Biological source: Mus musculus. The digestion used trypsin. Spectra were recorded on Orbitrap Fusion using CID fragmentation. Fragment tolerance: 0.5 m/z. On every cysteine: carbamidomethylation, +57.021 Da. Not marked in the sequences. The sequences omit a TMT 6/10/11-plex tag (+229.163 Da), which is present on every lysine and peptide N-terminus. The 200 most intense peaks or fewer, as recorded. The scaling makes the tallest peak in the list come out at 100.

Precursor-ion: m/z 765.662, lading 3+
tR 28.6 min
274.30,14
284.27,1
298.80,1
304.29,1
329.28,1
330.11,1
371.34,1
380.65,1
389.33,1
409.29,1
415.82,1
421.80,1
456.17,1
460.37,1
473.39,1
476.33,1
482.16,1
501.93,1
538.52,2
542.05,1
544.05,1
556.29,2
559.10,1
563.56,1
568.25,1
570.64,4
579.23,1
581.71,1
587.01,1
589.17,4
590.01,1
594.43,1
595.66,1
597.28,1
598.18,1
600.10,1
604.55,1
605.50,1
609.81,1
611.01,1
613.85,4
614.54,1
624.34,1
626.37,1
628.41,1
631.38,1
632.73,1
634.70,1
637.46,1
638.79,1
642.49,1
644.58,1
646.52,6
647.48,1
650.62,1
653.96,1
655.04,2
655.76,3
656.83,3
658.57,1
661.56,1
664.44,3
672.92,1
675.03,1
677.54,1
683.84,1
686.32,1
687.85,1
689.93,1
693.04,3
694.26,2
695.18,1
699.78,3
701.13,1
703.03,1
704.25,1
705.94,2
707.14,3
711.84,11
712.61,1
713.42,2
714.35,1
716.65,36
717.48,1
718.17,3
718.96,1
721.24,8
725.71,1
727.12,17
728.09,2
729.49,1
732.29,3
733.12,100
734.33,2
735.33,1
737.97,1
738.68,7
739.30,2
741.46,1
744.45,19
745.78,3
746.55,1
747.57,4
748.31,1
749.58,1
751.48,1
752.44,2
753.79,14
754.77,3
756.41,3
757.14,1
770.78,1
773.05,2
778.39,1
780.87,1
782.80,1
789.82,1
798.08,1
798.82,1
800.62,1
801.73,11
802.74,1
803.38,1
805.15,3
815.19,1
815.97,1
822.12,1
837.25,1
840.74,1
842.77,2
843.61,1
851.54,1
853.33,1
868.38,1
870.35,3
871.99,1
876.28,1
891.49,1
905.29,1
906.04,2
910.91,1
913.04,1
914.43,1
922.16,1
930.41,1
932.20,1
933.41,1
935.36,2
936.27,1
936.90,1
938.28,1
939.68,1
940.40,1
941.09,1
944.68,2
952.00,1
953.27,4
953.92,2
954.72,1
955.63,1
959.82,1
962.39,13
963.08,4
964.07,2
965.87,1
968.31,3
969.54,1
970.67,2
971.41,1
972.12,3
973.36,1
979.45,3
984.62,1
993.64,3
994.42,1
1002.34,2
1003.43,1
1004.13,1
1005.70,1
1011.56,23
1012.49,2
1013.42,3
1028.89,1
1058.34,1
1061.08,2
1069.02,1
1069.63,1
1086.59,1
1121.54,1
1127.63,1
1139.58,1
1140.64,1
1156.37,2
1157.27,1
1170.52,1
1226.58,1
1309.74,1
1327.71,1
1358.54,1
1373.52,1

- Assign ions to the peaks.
    733.12 precursor-H3PO4^3+
  1011.56 b15^2+
  727.12 y12^2+
  274.30 y2
  962.39 b15-H3PO4^2+
  613.85 b8^2+
  756.41 y6
  805.15 b12-H3PO4^2+
  870.35 y8-H3PO4
  664.44 b9^2+
  968.31 y8

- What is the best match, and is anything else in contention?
  VM(ox)HTQCHSTPDS(ph)AEDVR
Estimated probability: 0.98